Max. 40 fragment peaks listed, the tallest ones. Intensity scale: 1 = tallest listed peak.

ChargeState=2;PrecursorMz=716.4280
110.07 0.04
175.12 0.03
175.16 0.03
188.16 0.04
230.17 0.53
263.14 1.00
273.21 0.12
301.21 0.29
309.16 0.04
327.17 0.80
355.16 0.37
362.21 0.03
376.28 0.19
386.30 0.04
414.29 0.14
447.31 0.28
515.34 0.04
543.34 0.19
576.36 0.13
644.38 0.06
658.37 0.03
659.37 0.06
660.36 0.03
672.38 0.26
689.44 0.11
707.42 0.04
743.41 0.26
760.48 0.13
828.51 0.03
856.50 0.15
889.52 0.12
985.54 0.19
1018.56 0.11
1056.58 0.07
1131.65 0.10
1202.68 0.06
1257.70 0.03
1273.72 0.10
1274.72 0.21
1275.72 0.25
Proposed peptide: (tmt)-ALEEALEAK(tmt)
P(correct): 99%
PTMs: a TMT 6/10/11-plex tag on the N-terminus and a TMT 6/10/11-plex tag on K9
Chemical formula: C58[13C]8H112N12[15N]2O20
Precursor error: +2.0 ppm
Intensity explained: 53%
Order not fixed by the main ion series: none
Fragment assignments:
110.07 0.04 [?]
175.12 0.03 [?]
175.16 0.03 [?]
188.16 0.04 [?]
230.17 0.53 [tag ion]
263.14 1.00 [?]
273.21 0.12 [a1]
301.21 0.29 [b1]
309.16 0.04 [?]
327.17 0.80 [?]
355.16 0.37 [?]
362.21 0.03 [?]
376.28 0.19 [y1]
386.30 0.04 [a2]
414.29 0.14 [b2]
447.31 0.28 [y2]
515.34 0.04 [a3]
543.34 0.19 [b3]
576.36 0.13 [y3]
644.38 0.06 [a4]
658.37 0.03 [?]
659.37 0.06 [?]
660.36 0.03 [?]
672.38 0.26 [b4]
689.44 0.11 [y4]
707.42 0.04 [prec-H2O^2]
743.41 0.26 [b5]
760.48 0.13 [y5]
828.51 0.03 [a6]
856.50 0.15 [b6]
889.52 0.12 [y6]
985.54 0.19 [b7]
1018.56 0.11 [y7]
1056.58 0.07 [b8]
1131.65 0.10 [y8]
1202.68 0.06 [?]
1257.70 0.03 [?]
1273.72 0.10 [?]
1274.72 0.21 [?]
1275.72 0.25 [?]

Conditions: organism=Homo sapiens. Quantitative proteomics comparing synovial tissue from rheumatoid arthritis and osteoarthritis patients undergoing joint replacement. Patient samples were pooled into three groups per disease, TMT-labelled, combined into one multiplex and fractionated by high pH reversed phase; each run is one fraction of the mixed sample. Experimental condition: run type: fraction series; material: synovial tissue; mixed groups: rheumatoid arthritis pools and osteoarthritis pools; extract: high pH reversed-phase peptide fraction. Peptides were produced with trypsin as the protease. Spectra were recorded on Q Exactive using HCD fragmentation.